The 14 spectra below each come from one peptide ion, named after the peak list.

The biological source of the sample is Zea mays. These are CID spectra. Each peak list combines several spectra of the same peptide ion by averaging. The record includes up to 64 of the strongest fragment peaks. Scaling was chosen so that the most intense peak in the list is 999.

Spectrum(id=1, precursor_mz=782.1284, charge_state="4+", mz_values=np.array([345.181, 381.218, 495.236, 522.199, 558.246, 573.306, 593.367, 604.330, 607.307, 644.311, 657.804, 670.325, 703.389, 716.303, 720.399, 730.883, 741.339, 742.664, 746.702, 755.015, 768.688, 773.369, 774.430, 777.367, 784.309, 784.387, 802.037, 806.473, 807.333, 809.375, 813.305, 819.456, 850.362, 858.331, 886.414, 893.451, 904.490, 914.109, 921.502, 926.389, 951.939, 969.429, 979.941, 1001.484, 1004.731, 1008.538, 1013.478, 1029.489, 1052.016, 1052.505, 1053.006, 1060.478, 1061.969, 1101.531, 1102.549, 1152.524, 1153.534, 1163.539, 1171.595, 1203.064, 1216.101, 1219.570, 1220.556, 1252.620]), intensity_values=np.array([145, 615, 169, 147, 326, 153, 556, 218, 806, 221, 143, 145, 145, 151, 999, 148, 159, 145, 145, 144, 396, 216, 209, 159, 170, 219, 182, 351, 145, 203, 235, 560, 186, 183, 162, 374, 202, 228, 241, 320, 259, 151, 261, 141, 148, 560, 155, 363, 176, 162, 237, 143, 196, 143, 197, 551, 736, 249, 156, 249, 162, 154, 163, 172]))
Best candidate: VENMTILGEDVHVC(+57.02)DEIYSN(+0.98)GGVVLPHK, good
Monoisotopic mass: 3124.4845 Da
Backbone bonds with an ion: 7 of 27
Marked peaks: y3 (381.218), y10 (1008.538), y5 (593.367), y8 (806.473), y9 (921.502), b7-NH3 (784.387), y9-NH3 (904.490), y11 (1171.595), y22++ (1219.570), b17-NH3++ (969.429), b6-H2O (670.325)

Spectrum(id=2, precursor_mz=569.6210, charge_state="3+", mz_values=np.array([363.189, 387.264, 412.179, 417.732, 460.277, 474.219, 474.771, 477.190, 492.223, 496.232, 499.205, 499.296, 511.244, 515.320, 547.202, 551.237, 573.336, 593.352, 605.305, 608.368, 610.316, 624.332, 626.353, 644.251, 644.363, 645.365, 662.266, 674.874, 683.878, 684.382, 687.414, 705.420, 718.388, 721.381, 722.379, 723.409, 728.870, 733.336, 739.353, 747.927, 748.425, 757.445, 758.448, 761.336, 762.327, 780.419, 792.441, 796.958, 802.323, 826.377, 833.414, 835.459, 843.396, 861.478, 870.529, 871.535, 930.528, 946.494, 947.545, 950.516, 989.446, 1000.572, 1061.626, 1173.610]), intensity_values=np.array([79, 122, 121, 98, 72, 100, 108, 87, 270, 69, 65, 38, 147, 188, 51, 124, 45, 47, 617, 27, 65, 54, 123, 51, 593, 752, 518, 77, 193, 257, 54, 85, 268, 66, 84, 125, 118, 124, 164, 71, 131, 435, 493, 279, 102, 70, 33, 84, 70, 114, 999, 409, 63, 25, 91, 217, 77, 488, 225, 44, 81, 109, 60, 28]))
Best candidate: YSPEGQVLDILEDTK, firm
Monoisotopic mass: 1705.8410 Da
Backbone bonds with an ion: 9 of 14
Marked peaks: y7 (833.414), y5 (605.305), b6 (662.266), y8 (946.494), b7 (761.336), y4 (492.223), y6 (718.388), int. PEGQV (511.244), a7 (733.336), int. PEGQ (412.179), y13++ (728.870), b7 isotope (762.327), y4-H2O (474.219), b4 (477.190), b9 (989.446), int. PEGQVL (624.332), y10 (1173.610)

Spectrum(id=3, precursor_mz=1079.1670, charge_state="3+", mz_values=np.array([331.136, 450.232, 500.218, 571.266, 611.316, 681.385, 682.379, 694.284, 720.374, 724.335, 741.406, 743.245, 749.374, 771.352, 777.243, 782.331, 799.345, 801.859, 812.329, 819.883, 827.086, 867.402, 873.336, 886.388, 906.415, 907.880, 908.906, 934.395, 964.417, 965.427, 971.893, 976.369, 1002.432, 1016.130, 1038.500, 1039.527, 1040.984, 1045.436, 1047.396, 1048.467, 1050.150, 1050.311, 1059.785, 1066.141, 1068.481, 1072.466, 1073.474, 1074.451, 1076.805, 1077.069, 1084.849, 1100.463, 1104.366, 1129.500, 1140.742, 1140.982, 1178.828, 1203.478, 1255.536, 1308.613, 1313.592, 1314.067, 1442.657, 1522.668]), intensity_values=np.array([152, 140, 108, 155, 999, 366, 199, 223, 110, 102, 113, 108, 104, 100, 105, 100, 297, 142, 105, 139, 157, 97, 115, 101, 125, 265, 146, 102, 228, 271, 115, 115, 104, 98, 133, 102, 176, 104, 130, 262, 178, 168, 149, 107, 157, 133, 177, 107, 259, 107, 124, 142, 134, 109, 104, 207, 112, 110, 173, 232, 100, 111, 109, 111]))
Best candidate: VVSPQAVGGGQC(+57.02)PALGC(+57.02)PINLNC(+57.02)DC(+57.02)PPQNR, good
Monoisotopic mass: 3234.4791 Da
Backbone bonds with an ion: 9 of 29
Marked peaks: y5 (611.316), b7 (681.385), y13++ (799.345), y15++ (907.880), y18++ (1048.467), b14 (1308.613), y16++ (964.417), y11++ (694.284), b7 isotope (682.379), precursor-NH3+++ (1073.474), y10-H2O (1255.536), int. LGC(+57.02) (331.136), y7 (886.388), y6 (771.352)

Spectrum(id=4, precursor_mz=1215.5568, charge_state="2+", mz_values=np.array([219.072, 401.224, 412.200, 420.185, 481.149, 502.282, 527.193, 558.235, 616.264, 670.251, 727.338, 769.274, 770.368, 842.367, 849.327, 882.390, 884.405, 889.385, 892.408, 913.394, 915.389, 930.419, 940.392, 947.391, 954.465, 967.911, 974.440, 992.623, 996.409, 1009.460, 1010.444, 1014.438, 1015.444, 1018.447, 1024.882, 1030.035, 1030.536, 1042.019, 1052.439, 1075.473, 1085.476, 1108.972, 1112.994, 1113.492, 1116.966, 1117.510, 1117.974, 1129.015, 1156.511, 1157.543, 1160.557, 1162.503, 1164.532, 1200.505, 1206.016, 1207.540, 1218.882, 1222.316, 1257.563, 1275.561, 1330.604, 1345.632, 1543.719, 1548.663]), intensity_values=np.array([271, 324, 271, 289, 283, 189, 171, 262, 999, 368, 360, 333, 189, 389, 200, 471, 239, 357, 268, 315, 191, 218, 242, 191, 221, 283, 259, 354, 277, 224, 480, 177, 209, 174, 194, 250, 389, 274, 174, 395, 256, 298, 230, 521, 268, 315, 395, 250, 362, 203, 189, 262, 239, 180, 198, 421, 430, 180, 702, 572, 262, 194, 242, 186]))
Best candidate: VVEAC(+57.02)GPEATAATYGALVDGYC(+57.02)R, good
Monoisotopic mass: 2429.0991 Da
Backbone bonds with an ion: 10 of 22
Marked peaks: b6 (616.264), b13 (1257.563), y9 (1010.444), y7 (882.390), b8 (842.367), y5 (670.251), b12 (1156.511), b9 (913.394), b10-H2O (996.409), b11 (1085.476), b10 isotope (1015.444), b16 (1548.663), b10 (1014.438)

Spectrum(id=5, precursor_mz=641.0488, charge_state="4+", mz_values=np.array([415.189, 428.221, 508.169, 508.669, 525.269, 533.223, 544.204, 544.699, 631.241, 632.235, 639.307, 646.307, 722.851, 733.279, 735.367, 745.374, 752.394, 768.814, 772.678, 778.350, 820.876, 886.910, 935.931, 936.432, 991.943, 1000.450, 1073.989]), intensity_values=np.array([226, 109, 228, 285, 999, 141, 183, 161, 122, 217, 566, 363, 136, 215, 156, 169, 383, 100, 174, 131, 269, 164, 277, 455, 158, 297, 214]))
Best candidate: VEWFETEGEDHGFFVLNPGSHK, good
Monoisotopic mass: 2560.1659 Da
Backbone bonds with an ion: 9 of 21
Marked peaks: y5 (525.269), y6 (639.307), y17++ isotope (936.432), y7 (752.394), y18++ (1000.450), y17++ (935.931), y15++ (820.876), b3 (415.189), y19++ (1073.989), y18-NH3++ (991.943), y7-NH3 (735.367), y20+++ (778.350), y4 (428.221)

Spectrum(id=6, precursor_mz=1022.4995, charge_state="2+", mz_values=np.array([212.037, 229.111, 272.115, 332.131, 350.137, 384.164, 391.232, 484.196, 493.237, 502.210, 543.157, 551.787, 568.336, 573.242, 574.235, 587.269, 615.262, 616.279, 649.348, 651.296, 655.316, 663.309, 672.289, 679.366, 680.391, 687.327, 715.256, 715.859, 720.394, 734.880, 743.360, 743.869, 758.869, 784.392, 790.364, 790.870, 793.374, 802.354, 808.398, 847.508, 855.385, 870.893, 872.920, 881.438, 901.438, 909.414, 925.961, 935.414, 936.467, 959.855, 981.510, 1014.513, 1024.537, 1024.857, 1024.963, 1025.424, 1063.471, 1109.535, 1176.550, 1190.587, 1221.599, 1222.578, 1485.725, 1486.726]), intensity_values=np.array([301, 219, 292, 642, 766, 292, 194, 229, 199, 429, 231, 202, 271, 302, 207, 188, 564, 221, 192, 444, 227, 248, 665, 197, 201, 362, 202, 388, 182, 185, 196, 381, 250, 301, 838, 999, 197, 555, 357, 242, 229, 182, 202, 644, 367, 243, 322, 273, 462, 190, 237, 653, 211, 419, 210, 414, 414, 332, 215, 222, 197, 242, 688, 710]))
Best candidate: VEAEWGPVLQSAC(+57.02)QTAAAR, good
Monoisotopic mass: 2042.9844 Da
Backbone bonds with an ion: 8 of 18
Marked peaks: b6 (672.289), b5 (615.262), y10 (1063.471), y15++ (808.398), b10 (1109.535), y9 (935.414), b2 (229.111), y11 (1176.550), y16++ (872.920), a5 (587.269)

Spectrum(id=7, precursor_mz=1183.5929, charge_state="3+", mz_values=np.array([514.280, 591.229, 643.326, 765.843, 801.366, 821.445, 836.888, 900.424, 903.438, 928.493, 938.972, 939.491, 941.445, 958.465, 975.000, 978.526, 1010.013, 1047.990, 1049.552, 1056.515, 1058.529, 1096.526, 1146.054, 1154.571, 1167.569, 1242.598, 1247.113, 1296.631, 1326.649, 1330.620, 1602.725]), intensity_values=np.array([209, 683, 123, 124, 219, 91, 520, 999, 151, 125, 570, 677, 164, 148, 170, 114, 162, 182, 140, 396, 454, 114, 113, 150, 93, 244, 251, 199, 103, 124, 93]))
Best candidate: TVEAIEESVVSADEAAAPEPVLVWGVPLVGDDER, good
Monoisotopic mass: 3547.7570 Da
Backbone bonds with an ion: 11 of 33
Marked peaks: y8 (900.424), y5 (591.229), y17++ (938.972), y10 (1056.515), y11 (1242.598), b5 (514.280), y19++ (1010.013), b9 (958.465), b13 (1330.620), b6 (643.326), y22++ (1167.569)

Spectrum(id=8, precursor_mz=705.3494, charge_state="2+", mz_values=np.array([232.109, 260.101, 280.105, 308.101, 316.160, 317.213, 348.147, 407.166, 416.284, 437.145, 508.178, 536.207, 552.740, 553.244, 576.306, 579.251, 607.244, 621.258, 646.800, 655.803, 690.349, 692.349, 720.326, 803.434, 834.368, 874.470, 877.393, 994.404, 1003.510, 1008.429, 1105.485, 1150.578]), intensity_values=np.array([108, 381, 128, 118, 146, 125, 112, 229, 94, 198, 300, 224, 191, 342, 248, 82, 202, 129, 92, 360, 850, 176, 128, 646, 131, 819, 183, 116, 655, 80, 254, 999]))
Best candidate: VC(+57.02)FEAINC(+57.02)VLGK, firm
Monoisotopic mass: 1408.6843 Da
Backbone bonds with an ion: 9 of 11
Marked peaks: y10 (1150.578), y6 (690.349), y8 (874.470), y9 (1003.510), y7 (803.434), b2 (260.101), y11++ (655.803), int. C(+57.02)FEA (508.178), y5 (576.306), b3 (407.166), b4 (536.207), b5 (607.244), int. C(+57.02)FE (437.145), b7 (834.368), int. C(+57.02)F-CO (280.105), b6 (720.326), y3 (317.213), int. C(+57.02)F (308.101), b8 (994.404), int. FEA (348.147), a2 (232.109), y4 (416.284), y11-H2O++ (646.800), a5 (579.251)

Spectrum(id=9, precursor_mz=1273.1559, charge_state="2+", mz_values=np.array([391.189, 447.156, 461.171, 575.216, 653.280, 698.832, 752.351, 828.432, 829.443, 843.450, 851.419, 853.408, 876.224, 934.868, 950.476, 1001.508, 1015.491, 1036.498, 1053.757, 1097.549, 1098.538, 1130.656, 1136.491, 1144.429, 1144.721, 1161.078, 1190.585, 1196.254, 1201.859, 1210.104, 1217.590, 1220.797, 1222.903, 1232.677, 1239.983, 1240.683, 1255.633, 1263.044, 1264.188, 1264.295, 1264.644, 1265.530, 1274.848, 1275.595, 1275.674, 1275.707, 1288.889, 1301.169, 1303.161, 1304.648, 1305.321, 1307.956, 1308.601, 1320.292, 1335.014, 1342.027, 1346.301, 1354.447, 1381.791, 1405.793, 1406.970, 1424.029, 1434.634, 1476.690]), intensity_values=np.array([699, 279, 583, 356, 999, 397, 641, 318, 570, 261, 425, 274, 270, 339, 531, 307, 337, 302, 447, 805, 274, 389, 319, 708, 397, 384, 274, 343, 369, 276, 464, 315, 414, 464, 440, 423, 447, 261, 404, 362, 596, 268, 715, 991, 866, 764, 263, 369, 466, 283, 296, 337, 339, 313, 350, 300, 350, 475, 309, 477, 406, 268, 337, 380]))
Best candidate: VQGITSEIGNAHQLFVVVFDTDR, good
Monoisotopic mass: 2544.2973 Da
Backbone bonds with an ion: 7 of 22
Marked peaks: y5 (653.280), y9 (1097.549), y3 (391.189), y6 (752.351), precursor-NH3++ (1264.644), y8 (950.476), y7 (851.419), y18-NH3++ (1015.491), b8 (828.432), y9 isotope (1098.538), b12-NH3 (1190.585)

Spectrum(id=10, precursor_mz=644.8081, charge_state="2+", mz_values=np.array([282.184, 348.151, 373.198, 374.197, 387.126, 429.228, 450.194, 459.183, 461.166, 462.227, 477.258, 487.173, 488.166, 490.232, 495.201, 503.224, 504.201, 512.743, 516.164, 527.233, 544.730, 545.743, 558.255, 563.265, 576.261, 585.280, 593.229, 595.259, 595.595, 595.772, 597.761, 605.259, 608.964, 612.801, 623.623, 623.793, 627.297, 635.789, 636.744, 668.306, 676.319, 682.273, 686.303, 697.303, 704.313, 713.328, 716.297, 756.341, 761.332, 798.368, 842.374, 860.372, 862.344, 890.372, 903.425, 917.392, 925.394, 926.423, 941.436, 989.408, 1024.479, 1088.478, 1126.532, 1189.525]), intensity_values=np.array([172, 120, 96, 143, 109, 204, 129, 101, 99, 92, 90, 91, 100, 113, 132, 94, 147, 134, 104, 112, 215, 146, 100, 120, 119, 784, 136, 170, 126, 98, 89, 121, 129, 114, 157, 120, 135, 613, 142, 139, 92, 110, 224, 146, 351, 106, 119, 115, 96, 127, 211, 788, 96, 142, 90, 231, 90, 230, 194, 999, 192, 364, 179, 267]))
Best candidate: VTVEM(+15.99)QPDPEK, firm
Monoisotopic mass: 1287.6017 Da
Backbone bonds with an ion: 7 of 10
Marked peaks: y8 (989.408), y7 (860.372), y5 (585.280), precursor-H2O++ (635.789), y9 (1088.478), b6 (704.313), y10 (1189.525), b6-H2O (686.303), y9++ (544.730), y7-H2O (842.374), b4 (429.228), y9-CH4SO (1024.479), b3-H2O (282.184), y10++ (595.259), int. VEM(+15.99)Q (504.201), y9-CH4SO++ (512.743), y8++ (495.201), y10-CH4SO++ (563.265), b5 (576.261), precursor-CH4SO++ (612.801), y6 (713.328), int. M(+15.99)QPD (488.166), b5-H2O (558.255), y3 (373.198), a6 (676.319)

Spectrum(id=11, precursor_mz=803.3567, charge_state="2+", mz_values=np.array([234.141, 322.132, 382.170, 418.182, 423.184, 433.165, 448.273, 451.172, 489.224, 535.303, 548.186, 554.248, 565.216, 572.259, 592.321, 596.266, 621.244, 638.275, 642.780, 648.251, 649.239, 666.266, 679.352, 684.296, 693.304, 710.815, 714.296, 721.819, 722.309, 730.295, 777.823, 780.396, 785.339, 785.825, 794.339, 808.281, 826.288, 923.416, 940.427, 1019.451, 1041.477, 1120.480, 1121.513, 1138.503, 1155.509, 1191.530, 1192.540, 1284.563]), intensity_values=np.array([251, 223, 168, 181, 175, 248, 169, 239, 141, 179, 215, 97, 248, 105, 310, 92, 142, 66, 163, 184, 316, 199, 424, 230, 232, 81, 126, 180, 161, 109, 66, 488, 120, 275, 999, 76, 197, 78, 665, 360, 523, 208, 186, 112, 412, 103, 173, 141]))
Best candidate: YGTENTC(+57.02)TSGSTLSK, firm
Monoisotopic mass: 1604.6988 Da
Backbone bonds with an ion: 12 of 14
Marked peaks: precursor-H2O++ (794.339), y9 (940.427), y10 (1041.477), y8 (780.396), y7 (679.352), y11 (1155.509), b6-NH3 (649.239), y6 (592.321), y2 (234.141), b4-H2O (433.165), b5 (565.216), b4 (451.172), y13++ (693.304), y13-H2O++ (684.296), b3 (322.132), b5-NH3 (548.186), b6 (666.266), b7 (826.288), b6-H2O (648.251), y14++ (721.819), y5 (535.303), a4 (423.184), y4 (448.273), y12++ (642.780), y14++ isotope (722.309), y12 (1284.563), y11-NH3 (1138.503), y9-NH3 (923.416), b7-H2O (808.281), a6 (638.275)

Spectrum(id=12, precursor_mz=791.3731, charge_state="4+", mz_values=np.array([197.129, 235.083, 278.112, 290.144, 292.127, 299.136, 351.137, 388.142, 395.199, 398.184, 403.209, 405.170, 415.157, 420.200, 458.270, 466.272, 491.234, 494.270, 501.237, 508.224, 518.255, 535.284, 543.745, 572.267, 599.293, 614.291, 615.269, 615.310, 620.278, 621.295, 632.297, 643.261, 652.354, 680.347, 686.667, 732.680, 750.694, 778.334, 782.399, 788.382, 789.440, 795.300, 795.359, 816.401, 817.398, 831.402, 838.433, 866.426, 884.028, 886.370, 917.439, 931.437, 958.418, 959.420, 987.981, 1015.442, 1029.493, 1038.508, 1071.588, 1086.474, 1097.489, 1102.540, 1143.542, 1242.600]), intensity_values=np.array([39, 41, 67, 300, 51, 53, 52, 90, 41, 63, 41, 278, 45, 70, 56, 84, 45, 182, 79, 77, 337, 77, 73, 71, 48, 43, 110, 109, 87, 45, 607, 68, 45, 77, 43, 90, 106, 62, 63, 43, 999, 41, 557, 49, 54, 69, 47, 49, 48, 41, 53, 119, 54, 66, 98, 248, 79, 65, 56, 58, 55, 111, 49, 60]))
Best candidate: VSGIHWWYNVPN(+0.98)HAAELTAGYYNLDDR, firm
Monoisotopic mass: 3161.4631 Da
Backbone bonds with an ion: 14 of 26
Marked peaks: y5 (632.297), y6 (795.359), y4 (518.255), y2 (290.144), y3 (405.170), y8 (1015.442), b5 (494.270), y5-NH3 (615.269), y3-NH3 (388.142), a5 (466.272), b8 (1029.493), y8++ (508.224), b6 (680.347), y9++ (543.745), b9++ (572.267), int. YN (278.112), y6++ (398.184), y6-NH3 (778.334), b10 (1242.600), y9 (1086.474), y7 (958.418), int. AGY (292.127), b7 (866.426), b9 (1143.542), a7 (838.433), a6 (652.354), y5-H2O (614.291), int. SGIH (395.199), int. VP (197.129)

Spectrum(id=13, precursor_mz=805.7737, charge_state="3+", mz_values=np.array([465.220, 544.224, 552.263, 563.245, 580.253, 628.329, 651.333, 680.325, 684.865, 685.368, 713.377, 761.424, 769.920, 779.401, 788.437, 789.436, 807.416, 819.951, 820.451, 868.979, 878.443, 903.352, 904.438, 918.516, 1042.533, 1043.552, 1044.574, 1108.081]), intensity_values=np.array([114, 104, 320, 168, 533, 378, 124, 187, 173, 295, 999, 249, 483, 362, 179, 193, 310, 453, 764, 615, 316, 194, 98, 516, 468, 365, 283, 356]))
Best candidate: VTESYVVVIGLGGVGSHAASMLLR, good
Monoisotopic mass: 2414.2992 Da
Backbone bonds with an ion: 9 of 23
Marked peaks: y15++ (713.377), y18++ (868.979), b5 (580.253), y19++ (918.516), y16++ (769.920), y10 (1042.533), y13++ (628.329), y10 isotope (1043.552), y22++ (1108.081), a5 (552.263), y7 (761.424), y14++ (684.865)

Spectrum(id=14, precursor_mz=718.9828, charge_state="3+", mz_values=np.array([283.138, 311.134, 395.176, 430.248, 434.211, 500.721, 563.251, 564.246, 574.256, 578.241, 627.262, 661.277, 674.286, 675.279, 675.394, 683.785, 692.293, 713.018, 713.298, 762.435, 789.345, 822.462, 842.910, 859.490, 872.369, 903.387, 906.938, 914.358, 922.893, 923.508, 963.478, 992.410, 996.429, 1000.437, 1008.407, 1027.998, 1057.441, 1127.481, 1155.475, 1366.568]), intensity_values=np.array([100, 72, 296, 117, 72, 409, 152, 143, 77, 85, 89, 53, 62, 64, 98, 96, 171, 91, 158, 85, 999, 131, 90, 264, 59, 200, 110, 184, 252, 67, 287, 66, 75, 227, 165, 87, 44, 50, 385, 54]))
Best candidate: YFTWDHSAFPNPEEMQR, firm
Monoisotopic mass: 2153.9265 Da
Backbone bonds with an ion: 10 of 16
Marked peaks: y6 (789.345), y8++ (500.721), b9 (1155.475), y6++ (395.176), y15++ (922.893), y8 (1000.437), y7 (903.387), y5 (692.293), b8 (1008.407), y4 (563.251), a2 (283.138), b11++ (683.785), b9++ (578.241), y9++ (574.256), y16++ (996.429), b2 (311.134), y3 (434.211), y5-H2O (674.286), y14++ (872.369), b11 (1366.568), a9 (1127.481)